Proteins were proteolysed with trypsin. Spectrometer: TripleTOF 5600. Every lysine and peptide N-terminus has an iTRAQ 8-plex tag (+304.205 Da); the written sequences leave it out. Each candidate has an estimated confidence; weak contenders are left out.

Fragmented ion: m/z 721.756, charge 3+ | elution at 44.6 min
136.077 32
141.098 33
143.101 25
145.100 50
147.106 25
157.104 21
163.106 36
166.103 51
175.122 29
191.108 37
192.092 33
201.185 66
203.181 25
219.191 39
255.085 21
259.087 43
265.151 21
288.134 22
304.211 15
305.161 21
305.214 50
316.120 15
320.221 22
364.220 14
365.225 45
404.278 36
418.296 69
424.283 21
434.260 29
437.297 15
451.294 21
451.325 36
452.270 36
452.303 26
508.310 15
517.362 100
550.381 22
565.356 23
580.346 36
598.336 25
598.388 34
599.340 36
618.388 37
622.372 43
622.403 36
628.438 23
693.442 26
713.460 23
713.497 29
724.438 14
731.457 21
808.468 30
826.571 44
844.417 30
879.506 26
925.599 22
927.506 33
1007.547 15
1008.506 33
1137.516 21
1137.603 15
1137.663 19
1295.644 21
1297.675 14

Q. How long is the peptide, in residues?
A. The peptide has 14 residues.

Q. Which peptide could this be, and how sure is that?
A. VIPVLVETEADLEK [99%]

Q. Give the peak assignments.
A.
- 305.214: whole tag
- 404.278: b1
- 451.325: y1
- 517.362: b2
- 693.442: y3
- 713.497: b4
- 808.468: y4
- 826.571: b5
- 879.506: y5